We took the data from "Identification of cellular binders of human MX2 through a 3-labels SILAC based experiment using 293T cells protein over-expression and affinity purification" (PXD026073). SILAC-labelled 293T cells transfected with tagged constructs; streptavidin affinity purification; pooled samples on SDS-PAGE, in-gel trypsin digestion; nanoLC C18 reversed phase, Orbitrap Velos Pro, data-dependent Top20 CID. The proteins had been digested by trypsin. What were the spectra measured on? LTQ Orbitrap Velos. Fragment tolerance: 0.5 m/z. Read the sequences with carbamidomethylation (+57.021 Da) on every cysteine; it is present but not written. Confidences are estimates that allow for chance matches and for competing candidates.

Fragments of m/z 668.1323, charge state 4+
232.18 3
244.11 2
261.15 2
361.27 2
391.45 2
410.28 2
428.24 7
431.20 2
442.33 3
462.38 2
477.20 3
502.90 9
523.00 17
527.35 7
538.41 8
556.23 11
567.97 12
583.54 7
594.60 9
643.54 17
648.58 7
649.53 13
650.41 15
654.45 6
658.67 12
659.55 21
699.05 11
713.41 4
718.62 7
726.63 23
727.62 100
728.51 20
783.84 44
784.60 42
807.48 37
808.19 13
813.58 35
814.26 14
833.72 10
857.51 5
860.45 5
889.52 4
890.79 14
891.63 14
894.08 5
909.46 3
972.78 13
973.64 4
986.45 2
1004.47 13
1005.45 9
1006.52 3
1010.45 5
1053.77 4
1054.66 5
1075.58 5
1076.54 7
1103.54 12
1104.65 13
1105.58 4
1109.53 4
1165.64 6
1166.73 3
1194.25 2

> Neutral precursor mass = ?
(m/z − 1.00728) × 4 = 2668.500 Da.

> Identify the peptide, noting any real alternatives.
VK[+4.0251]ETTYYDVLGVK[+4.0251]PNATQEELK[+4.0251]K[+4.0251], 99%

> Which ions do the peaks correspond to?
727.62	y13++
783.84	y14++
813.58	y21+++
726.63	b6
523.00	y14+++
890.79	y16++
1104.65	y19++
1004.47	b8
649.53	y11++
972.78	y17++
1103.54	b9
556.23	y15+++
699.05	y12++
833.72	y15++
502.90	b8++
594.60	y16+++
1005.45	b8 isotope
718.62	y13-H2O++
583.54	y10++
654.45	y5
1165.64	y10
894.08	b16++
1075.58	a9
889.52	b7
1166.73	y10 isotope
442.33	y7++
232.18	b2
986.45	b8-H2O
1194.25	b21++
361.27	b3
462.38	b4

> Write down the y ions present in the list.
y5, y7, y10, y11, y12, y13, y14, y15, y16, y17, y19 and y21.